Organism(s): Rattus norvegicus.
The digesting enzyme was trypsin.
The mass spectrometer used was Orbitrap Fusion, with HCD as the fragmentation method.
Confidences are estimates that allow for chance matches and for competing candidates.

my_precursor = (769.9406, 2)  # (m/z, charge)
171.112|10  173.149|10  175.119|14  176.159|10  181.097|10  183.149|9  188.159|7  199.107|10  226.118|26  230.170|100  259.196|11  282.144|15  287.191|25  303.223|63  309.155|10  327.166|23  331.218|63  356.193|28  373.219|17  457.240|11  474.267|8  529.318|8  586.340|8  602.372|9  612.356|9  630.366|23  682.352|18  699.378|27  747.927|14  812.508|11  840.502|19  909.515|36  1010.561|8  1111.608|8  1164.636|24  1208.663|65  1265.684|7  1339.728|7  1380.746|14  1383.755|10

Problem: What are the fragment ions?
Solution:
* 175.119 = y1 +R
* 373.219 = y3 +PT
* 474.267 = y4 +T
* 699.378 = y6 +PQ
* 909.515 = y8 +PL
* 1010.561 = y9 +T
* 1111.608 = y10 +T
* 1208.663 = y11 +P
* 331.218 = b1 +[TMT6plex]-T
* 529.318 = b3 +PT
* 630.366 = b4 +T
* 840.502 = b6 +PL
* 356.193 = y3-NH3
* 457.240 = y4-NH3
* 682.352 = y6-NH3
* 612.356 = b4-H2O
* 303.223 = a1
* 602.372 = a4
* 812.508 = a6
* 171.112 = internal-PT-CO
* 181.097 = internal-PT-H2O
* 199.107 = internal-PT
* 226.118 = internal-PQ
* 309.155 = internal-PQT-H2O
* 327.166 = internal-PQT
* 230.170 = tag ion

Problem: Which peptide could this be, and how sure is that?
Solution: [TMT6plex]-TPTTPLPQTPTR
Probability correct: 0.99
Also possible: none close

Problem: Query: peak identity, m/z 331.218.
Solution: The ion b1 gives the peak at m/z 331.218; it corresponds to the first residue (T), charge 1+.